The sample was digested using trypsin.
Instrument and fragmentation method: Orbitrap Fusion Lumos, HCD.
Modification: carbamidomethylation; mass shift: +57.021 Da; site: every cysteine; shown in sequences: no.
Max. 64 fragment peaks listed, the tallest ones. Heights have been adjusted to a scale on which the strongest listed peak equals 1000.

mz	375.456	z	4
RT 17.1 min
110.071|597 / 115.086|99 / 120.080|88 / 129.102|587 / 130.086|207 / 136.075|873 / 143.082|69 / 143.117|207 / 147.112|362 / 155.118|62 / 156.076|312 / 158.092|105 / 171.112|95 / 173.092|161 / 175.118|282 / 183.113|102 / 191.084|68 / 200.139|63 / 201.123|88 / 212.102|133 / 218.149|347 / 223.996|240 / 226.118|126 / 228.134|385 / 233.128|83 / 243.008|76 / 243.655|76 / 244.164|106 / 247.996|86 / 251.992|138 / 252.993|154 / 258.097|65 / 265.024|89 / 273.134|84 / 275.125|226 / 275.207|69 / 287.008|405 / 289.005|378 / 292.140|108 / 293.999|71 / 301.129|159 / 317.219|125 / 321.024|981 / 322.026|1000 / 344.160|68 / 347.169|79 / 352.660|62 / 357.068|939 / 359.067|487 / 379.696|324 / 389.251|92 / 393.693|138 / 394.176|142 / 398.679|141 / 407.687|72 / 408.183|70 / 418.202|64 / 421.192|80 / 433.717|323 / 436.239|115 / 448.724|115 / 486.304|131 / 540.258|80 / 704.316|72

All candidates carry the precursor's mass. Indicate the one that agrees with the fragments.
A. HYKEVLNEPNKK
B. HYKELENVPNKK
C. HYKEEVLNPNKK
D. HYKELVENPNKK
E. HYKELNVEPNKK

C, that is, HYKEEVLNPNKK.

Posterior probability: 0.99
Fragment matches: {"imm. H": 110.071, "y1-H2O+": 129.102, "y1-NH3+": 130.086, "imm. Y": 136.075, "y1+": 147.112, "y4++": 243.655, "a2+": 273.134, "y2+": 275.207, "b2+": 301.129, "b5++": 344.160, "y3+": 389.251, "b6++": 393.693, "y4+": 486.304, "b4-H2O+": 540.258}